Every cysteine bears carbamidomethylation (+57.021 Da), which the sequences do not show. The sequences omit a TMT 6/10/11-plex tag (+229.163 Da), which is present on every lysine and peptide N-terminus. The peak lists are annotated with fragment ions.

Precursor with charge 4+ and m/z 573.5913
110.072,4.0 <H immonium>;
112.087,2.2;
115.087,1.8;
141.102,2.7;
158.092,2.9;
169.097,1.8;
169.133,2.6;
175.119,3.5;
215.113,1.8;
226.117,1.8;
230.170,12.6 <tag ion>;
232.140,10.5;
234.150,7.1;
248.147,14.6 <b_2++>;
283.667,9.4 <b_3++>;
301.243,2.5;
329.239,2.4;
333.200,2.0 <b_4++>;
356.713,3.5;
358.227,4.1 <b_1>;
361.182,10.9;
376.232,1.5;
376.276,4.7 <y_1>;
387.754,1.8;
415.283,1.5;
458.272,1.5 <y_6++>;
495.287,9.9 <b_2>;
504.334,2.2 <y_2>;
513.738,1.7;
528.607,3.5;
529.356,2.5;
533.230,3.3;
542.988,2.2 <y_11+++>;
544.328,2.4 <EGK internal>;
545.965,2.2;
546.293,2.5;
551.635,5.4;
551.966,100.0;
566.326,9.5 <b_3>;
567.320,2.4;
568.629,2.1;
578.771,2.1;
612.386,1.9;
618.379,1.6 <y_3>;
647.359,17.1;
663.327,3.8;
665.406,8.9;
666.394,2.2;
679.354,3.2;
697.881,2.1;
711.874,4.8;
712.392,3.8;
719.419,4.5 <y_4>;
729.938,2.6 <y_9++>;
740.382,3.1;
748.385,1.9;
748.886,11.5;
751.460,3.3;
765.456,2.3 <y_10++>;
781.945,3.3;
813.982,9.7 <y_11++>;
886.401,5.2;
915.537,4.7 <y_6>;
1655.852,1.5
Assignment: QHAVPAEGKPVTNQK
Probability correct: 99%
Not ruled out: none
PTMs: only the fixed ones | Calculated monoisotopic mass: 2290.3366 Da | Intensity explained: 28% | Bond coverage: 11 of 14 | Organism: Gallus gallus | Cleavage: one end was not made by the enzyme | Residues whose order the peaks leave open: E7-K9, P10-V11

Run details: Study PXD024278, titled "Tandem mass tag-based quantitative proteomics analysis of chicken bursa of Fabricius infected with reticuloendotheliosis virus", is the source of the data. Sample origin: Gallus gallus. Experimental condition: strain: specific-pathogen-free chicken; material: bursa of Fabricius; fraction: 5. The protease used was trypsin. Fragmentation by HCD; spectra measured on Q Exactive Plus.